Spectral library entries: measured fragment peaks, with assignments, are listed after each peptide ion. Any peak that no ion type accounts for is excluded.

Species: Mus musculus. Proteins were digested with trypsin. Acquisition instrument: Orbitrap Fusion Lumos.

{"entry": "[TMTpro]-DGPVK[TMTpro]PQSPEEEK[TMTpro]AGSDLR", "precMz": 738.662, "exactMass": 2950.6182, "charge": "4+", "Mz": [175.119, 271.176, 288.202, 305.214, 420.240, 477.262, 547.283, 618.321, 645.387, 673.382, 686.450, 690.408, 888.808, 1077.689, 1105.675, 1330.797, 1417.822, 1476.311, 1534.797, 1621.827, 1846.933, 2532.383], "y": [132, 56, 999, 147, 277, 77, 45, 56, 68, 126, 59, 54, 97, 46, 317, 42, 63, 258, 106, 54, 234, 71], "assignment": ["y1", "y2-NH3", "y2", "cleaved tag", "b1", "b2", "y5", "y6", "a4", "b4", "int(GPVK[TMTpro])", "int(EK[TMTpro]AG)", "b17^3", "a5", "b5", "b7", "b8", "parent^2", "y11", "y12", "y14", "y18"]}
Estimated confidence: 99%

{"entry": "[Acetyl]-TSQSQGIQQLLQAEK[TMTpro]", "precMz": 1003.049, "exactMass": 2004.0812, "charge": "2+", "Mz": [144.065, 216.097, 257.124, 273.120, 303.130, 305.215, 341.145, 359.157, 370.209, 428.178, 446.188, 451.320, 556.237, 562.352, 580.361, 613.258, 631.268, 651.399, 744.350, 761.445, 779.457, 892.542, 1000.474, 1005.625, 1133.683, 1243.730, 1244.715, 1261.742, 1431.846, 1559.919], "y": [94, 356, 108, 112, 72, 100, 142, 76, 83, 186, 249, 638, 110, 72, 510, 143, 896, 999, 148, 109, 615, 699, 78, 429, 223, 73, 165, 336, 120, 68], "assignment": ["b1", "int(SQ)", "int(QQ)", "int(SQG)", "int(SQS)", "cleaved tag", "b3-H2O", "b3", "int(IQQ)", "b4-H2O", "b4", "y1", "b5-H2O", "y2-H2O", "y2", "b6-H2O", "b6", "y3", "b7", "y4-H2O", "y4", "y5", "b9", "y6", "y7", "y8-H2O", "y8-NH3", "y8", "y10", "y11"]}
Estimated confidence: 99%

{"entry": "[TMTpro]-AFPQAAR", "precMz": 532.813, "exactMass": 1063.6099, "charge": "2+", "Mz": [112.087, 158.092, 175.119, 226.118, 229.129, 297.156, 300.166, 305.214, 317.193, 348.257, 368.193, 376.251, 495.324, 525.278, 542.304, 672.345, 689.373, 748.430, 819.466], "y": [81, 213, 999, 433, 163, 308, 110, 289, 93, 108, 216, 614, 126, 500, 433, 163, 258, 451, 263], "assignment": ["immonium R-NH3", "y1-NH3", "y1", "int(PQ)", "y2-NH3", "int(PQA)", "y3-NH3", "cleaved tag", "y3", "a1", "int(PQAA)", "b1", "a2", "y5-NH3", "y5", "y6-NH3", "y6", "b4", "b5"]}
Estimated confidence: 95%

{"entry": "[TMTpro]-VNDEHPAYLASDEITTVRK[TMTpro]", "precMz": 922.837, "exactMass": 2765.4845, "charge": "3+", "Mz": [110.071, 169.097, 267.108, 305.214, 332.160, 376.288, 404.283, 451.320, 498.757, 518.326, 633.354, 734.399, 762.395, 871.458, 899.455, 1067.547, 1150.713, 1202.616, 1230.608, 1352.769, 1423.808, 1536.893, 1868.046], "y": [495, 311, 146, 414, 178, 181, 426, 318, 148, 142, 805, 144, 999, 356, 858, 209, 538, 146, 197, 234, 385, 271, 789], "assignment": ["immonium H", "int(PA)", "int(EH)", "cleaved tag", "int(PAY)", "a1", "b1", "y1", "b6^2", "b2", "b3", "a4", "b4", "a5", "b5", "b7", "y7", "a8", "b8", "y9", "y10", "y11", "y14"]}
Estimated confidence: 99%

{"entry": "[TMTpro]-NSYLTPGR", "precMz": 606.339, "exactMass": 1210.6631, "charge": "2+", "Mz": [112.087, 136.075, 155.081, 158.092, 175.119, 215.113, 305.214, 312.166, 329.193, 413.214, 419.256, 430.240, 506.288, 543.324, 641.357, 669.351, 706.387, 754.441, 782.435, 793.418, 855.488, 865.468, 883.482], "y": [120, 191, 142, 149, 622, 102, 229, 999, 907, 157, 323, 197, 360, 162, 217, 826, 182, 114, 655, 322, 110, 94, 607], "assignment": ["immonium R-NH3", "immonium Y", "int(PG)", "y1-NH3", "y1", "y2-NH3", "cleaved tag", "y3-NH3", "y3", "y4-NH3", "b1", "y4", "b2", "y5", "a3", "b3", "y6", "a4", "b4", "y7", "a5", "b5-H2O", "b5"]}
Estimated confidence: 99%